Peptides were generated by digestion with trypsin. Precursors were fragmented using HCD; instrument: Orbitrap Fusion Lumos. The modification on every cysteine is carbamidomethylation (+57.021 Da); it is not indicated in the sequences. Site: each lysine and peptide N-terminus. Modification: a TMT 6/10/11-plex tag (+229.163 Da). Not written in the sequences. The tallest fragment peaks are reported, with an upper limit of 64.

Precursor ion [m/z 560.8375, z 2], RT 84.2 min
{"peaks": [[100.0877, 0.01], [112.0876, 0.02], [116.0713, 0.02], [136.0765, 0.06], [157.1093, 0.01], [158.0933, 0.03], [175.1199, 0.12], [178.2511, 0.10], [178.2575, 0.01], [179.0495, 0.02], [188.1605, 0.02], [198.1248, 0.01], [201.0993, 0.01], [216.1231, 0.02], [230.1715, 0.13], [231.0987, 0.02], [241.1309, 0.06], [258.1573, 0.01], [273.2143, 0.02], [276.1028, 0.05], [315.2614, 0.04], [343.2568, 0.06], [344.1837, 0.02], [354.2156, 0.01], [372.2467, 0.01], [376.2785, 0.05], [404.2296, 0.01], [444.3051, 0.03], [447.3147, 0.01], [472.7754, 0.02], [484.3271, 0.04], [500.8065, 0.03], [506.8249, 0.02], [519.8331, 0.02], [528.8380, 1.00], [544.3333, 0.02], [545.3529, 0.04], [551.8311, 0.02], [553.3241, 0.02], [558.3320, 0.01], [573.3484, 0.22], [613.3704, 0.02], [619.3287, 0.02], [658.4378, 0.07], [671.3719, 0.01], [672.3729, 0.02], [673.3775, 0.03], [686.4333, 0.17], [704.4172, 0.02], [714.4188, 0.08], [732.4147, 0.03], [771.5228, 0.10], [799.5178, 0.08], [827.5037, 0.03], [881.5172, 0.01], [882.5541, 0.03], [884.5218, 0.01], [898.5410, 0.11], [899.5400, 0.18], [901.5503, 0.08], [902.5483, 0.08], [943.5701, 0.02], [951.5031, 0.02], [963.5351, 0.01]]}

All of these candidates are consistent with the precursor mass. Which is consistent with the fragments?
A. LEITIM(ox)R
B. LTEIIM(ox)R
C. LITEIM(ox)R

Choice B (LTEIIM(ox)R).

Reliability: near certain
Peak assignments: 112.0876 imm R-NH3; 157.1093 y1-H2O; 158.0933 y1-NH3; 175.1199 y1; 230.1715 whole tag; 258.1573 y2-CH4SO; 315.2614 a1; 343.2568 b1; 344.1837 TEI internal; 444.3051 b2; 484.3271 y4-CH4SO; 528.8380 precursor-CH4SO++; 545.3529 a3; 551.8311 precursor-H2O++; 573.3484 b3; 613.3704 y5-CH4SO; 658.4378 a4; 686.4333 b4; 714.4188 y6-CH4SO; 771.5228 a5; 799.5178 b5; 882.5541 b6-CH4SO